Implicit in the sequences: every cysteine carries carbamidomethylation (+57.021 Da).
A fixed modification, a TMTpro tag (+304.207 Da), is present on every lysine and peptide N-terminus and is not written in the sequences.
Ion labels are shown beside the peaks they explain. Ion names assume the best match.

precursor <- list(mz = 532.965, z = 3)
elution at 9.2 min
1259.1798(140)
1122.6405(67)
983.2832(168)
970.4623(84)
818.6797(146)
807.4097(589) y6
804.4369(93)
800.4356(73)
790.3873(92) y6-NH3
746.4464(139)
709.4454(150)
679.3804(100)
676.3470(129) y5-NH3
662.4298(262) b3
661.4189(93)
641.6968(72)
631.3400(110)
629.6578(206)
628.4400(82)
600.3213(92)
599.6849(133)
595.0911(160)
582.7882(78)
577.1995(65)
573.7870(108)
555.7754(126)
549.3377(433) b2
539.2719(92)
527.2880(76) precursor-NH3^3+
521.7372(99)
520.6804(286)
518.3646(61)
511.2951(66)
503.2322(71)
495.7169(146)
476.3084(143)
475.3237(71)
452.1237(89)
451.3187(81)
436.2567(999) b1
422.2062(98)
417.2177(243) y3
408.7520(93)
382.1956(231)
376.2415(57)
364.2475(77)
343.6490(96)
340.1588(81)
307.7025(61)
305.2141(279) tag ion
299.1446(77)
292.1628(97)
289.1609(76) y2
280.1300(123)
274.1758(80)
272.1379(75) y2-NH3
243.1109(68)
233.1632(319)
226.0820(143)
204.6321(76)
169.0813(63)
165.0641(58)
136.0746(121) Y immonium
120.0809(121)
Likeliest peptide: MLLQNYLQNR - confident
PTMs: only the fixed ones | Chemical formula: C64[13C]7H118N18[15N]2O19S | Bond coverage: 6 of 9 | Species: Homo sapiens | Measured neutral mass: 1595.873 Da

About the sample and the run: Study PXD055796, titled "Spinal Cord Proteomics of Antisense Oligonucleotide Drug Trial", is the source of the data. The sample was taken from Homo sapiens. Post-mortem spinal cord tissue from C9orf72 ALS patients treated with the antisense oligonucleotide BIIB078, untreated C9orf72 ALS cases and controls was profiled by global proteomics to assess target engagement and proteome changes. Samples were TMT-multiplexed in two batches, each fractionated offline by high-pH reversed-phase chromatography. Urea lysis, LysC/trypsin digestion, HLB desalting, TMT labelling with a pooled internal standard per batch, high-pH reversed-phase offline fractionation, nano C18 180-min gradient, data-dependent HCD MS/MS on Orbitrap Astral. Recorded for this sample: run type: fraction series; material: spinal cord tissue; extract: high-pH reversed-phase peptide fraction; fraction: 28. Cleavage enzyme: trypsin. Spectra were acquired by HCD fragmentation; the instrument was Orbitrap Astral.